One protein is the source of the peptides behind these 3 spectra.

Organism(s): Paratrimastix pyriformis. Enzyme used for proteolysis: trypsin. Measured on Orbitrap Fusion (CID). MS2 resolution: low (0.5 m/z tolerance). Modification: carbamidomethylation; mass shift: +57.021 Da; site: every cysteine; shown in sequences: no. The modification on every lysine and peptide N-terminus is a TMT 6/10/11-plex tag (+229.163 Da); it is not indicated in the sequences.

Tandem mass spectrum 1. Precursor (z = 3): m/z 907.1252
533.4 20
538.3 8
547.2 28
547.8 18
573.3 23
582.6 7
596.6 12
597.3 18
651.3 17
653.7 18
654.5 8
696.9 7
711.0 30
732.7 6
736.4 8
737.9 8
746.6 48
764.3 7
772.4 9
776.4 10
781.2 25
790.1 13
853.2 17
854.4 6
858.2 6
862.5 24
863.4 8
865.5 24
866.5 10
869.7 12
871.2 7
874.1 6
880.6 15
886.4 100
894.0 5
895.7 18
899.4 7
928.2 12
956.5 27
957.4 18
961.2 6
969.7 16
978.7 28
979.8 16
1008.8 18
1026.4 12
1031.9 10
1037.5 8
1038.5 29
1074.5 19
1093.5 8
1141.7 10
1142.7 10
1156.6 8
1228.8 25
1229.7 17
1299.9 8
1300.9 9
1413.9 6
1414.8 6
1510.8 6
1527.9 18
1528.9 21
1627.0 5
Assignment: DLDYYGHVNNASYLTILEYAR (99%)
Peak identities: 538.3 [y4], 547.2 [b7++], 573.3 [b3], 651.3 [y5], 711.0 [b10++], 736.4 [b4], 746.6 [b11++], 790.1 [b12++], 862.5 [b13-H2O++], 865.5 [y7], 866.5 [y7 iso1], 899.4 [b5], 928.2 [b14++], 956.5 [b6], 957.4 [b6 iso1], 969.7 [b15-H2O++], 978.7 [y8 or b15++], 1074.5 [y18++], 1093.5 [b7], 1141.7 [y9], 1228.8 [y10], 1229.7 [y10 iso1], 1299.9 [y11], 1413.9 [y12], 1414.8 [y12 iso1], 1510.8 [y13-NH3], 1527.9 [y13], 1528.9 [y13 iso1], 1627.0 [y14]

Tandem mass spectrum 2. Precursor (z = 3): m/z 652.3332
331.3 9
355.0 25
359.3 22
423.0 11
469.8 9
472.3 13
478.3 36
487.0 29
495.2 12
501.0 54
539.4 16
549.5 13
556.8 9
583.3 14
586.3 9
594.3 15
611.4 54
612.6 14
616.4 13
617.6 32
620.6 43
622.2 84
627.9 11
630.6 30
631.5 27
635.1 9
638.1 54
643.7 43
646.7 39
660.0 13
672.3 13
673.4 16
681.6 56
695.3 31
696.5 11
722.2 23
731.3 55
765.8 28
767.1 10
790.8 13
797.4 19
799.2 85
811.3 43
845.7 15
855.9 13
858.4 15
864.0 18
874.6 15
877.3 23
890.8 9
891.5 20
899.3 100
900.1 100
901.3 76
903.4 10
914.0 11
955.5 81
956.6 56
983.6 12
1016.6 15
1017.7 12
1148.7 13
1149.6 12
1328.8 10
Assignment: ELRPFQPYTVCCR (99%)
Peak identities: 331.3 [a1], 359.3 [b1], 472.3 [b2], 478.3 [y7++], 495.2 [y3], 501.0 [b6++], 549.5 [b7++], 594.3 [y4], 646.7 [precursor-H2O+++], 681.6 [b9++], 695.3 [y5], 696.5 [y5 iso1], 731.3 [b10++], 799.2 [y12++], 811.3 [b11++], 858.4 [y6], 955.5 [y7], 956.6 [y7 iso1]

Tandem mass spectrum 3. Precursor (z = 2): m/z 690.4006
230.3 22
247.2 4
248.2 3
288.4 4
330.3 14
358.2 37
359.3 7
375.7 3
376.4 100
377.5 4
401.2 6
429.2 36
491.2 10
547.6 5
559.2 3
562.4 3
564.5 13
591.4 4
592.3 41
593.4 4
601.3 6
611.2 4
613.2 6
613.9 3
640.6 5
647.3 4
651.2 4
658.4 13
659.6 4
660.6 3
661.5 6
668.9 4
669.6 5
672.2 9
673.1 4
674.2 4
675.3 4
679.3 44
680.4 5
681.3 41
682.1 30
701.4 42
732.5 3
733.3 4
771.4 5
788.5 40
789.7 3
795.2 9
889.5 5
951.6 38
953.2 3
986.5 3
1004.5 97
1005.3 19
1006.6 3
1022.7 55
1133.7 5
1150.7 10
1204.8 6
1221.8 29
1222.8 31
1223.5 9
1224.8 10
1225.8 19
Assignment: QAYSPLDK (99%)
Peak identities: 330.3 [a1], 358.2 [b1], 376.4 [y1], 377.5 [y1 iso1], 401.2 [a2], 429.2 [b2], 491.2 [y2], 564.5 [a3], 592.3 [b3], 593.4 [b3 iso1], 679.3 [b4], 680.4 [b4 iso1], 681.3 [precursor-H2O++], 701.4 [y4], 771.4 [y5-NH3], 788.5 [y5], 889.5 [b6], 951.6 [y6], 986.5 [b7-H2O], 1004.5 [b7], 1022.7 [y7]

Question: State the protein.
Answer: Thioesterase domain-containing protein (PAPYR_4309, A0ABQ8UK38).

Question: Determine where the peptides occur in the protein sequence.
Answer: QAYSPLDK (35-42), DLDYYGHVNNASYLTILEYAR (53-73), ELRPFQPYTVCCR (105-117).

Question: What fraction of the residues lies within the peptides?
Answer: 42 of 227 residues, which is 19%.